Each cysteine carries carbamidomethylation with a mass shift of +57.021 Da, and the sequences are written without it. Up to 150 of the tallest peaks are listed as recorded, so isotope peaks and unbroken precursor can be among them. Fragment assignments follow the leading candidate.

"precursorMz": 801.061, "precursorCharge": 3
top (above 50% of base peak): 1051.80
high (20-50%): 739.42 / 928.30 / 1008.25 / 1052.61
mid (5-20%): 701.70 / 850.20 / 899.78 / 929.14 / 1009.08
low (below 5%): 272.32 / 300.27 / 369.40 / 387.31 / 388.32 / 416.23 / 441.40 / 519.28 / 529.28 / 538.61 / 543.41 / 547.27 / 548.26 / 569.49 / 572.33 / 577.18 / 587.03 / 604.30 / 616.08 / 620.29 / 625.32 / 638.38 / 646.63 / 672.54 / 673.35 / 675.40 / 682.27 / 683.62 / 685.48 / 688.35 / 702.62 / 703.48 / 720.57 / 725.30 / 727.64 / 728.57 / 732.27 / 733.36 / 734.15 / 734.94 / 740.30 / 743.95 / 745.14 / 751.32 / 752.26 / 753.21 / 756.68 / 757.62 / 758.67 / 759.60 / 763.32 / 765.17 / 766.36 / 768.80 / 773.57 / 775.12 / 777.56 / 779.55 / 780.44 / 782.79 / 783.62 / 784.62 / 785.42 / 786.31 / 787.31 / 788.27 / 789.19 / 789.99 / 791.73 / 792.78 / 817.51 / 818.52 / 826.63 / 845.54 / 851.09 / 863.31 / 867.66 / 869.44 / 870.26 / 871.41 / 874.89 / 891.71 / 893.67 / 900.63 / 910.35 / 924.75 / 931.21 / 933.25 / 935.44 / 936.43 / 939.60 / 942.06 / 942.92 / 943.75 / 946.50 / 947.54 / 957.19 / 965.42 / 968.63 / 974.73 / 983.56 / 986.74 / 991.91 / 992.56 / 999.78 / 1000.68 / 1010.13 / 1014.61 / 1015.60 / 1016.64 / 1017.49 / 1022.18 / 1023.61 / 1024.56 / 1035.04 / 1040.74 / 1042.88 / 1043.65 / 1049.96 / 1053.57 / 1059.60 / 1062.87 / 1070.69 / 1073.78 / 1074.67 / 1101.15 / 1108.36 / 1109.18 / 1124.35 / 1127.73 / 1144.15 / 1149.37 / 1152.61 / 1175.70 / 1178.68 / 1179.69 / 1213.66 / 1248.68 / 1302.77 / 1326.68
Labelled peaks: 739.42 y6, 850.20 y16(2+), 899.78 y17(2+) +V, 1008.25 y19(2+) +CG, 672.54 y19(3+), 1051.80 y20(2+) +S, 701.70 y20(3+), 1108.36 y21(2+) +I, 300.27 b3 +DAI, 928.30 y18(2+) or b9-H2O, 740.30 y6 iso1
Best match: DAISCGVNEVAIFGAASETFSKK
Chance of being right: 0.90
PTMs: only the fixed ones | Molecular formula: C104H165N27O36S | Theoretical neutral mass: 2400.1631 Da | Share of listed intensity explained: 53% | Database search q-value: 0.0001 | Observed mass: 2400.161 Da

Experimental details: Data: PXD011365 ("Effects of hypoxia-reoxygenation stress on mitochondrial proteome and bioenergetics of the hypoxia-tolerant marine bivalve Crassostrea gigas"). This one is from Magallana gigas. Conditions of this sample: material: gill mitochondria; extract: phosphoprotein-enriched mitochondrial proteins. The proteins had been digested by trypsin. Fragment m/z values are accurate only to about 0.5.